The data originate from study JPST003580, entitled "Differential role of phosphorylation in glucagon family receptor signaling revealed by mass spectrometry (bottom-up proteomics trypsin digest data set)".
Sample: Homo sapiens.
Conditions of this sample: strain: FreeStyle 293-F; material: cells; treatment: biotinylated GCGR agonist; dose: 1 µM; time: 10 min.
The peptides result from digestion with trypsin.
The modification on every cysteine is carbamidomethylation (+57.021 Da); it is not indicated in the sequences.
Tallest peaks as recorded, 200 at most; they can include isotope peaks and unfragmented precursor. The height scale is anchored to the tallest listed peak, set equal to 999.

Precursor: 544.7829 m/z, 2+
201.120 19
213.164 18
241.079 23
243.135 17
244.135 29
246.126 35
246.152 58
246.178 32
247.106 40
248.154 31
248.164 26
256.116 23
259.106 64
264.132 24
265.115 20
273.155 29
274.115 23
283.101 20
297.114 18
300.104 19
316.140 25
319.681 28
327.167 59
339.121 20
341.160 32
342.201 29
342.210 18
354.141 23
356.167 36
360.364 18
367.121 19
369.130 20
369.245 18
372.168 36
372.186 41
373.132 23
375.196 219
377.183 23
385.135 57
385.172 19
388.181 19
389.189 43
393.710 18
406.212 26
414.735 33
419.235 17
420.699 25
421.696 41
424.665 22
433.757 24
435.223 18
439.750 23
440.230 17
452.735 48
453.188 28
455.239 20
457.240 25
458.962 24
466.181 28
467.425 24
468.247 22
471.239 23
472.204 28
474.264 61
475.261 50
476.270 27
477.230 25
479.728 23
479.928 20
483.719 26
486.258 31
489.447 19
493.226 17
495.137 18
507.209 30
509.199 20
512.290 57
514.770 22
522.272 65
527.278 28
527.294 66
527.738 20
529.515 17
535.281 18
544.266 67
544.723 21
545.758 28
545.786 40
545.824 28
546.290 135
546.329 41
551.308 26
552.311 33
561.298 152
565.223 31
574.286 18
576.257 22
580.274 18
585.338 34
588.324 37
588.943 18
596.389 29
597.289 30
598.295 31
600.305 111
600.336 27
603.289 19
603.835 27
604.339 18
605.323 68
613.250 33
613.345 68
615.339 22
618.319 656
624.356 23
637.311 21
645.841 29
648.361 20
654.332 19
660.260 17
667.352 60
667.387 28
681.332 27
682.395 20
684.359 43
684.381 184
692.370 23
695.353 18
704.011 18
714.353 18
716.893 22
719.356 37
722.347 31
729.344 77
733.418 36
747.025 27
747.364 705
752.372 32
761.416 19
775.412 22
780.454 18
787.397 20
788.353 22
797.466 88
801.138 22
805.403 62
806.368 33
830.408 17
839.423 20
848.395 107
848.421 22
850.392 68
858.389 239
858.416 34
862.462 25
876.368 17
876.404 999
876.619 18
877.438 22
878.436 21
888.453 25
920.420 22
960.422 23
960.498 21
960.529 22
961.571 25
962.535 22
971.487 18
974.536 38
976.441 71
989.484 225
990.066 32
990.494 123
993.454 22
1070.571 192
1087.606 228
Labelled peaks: 876.404 y8 | 747.364 y7 | 618.319 y6 | 858.389 y8-H2O | 989.484 y9 | 375.196 y3 | 561.298 y5 | 990.494 y9 M+1 | 600.305 y6-H2O | 729.344 y7-H2O | 474.264 y4 | 246.152 y2 | 597.289 b6-H2O | 342.201 b3 | 457.240 y4-NH3 | 471.239 b4 | 971.487 y9-H2O | 714.353 b7
Rank 1: VLEEGSVEAR
Certainty: 99%
Theoretical neutral mass: 1087.5510 Da | Precursor error: +0.3 ppm | Share of listed intensity explained: 42% | Bonds covered: 8 of 9 | Protein match: Coiled-coil domain-containing protein 124 (CCDC124, Q96CT7) | Protein's organism: Homo sapiens | Observed mass: 1087.551 Da